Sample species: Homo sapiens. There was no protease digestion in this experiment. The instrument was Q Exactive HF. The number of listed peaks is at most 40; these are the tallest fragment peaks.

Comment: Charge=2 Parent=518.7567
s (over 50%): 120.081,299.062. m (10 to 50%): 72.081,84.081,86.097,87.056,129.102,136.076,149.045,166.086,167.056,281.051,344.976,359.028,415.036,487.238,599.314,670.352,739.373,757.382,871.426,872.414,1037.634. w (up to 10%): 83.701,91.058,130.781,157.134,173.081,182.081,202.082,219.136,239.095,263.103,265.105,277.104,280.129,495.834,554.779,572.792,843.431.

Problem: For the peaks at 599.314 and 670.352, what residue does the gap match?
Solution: Here the gap is 71.038, a match for alanine (A) with its residue mass of 71.037.

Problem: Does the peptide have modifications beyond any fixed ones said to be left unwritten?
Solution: No, nothing to report.

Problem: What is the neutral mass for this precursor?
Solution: With 1.00728 as the proton mass, (m/z − 1.00728) × 2 = 1035.499 Da.

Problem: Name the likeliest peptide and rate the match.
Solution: IAREEASNF
Conf.: 99%
Alternative assignments: none in contention

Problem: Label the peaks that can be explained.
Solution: [(120.081, "imm(F)"), (86.097, "imm(L/I)"), (166.086, "y1"), (670.352, "b6"), (871.426, "b8"), (599.314, "b5"), (757.382, "b7"), (87.056, "imm(N)"), (739.373, "b7-H2O"), (263.103, "y2-NH3"), (843.431, "a8"), (280.129, "y2"), (157.134, "a2")]

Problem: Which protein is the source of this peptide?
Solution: Proteasome subunit alpha type-3 (PSMA3, P25788), residues 91 to 99.

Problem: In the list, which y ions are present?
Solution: y1 and y2.

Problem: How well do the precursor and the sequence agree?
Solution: Computed m/z 518.7565, giving +0.3 ppm error.

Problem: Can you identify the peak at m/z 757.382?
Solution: m/z 757.382, ion b7, the first 7 residues (IAREEAS), charge 1+.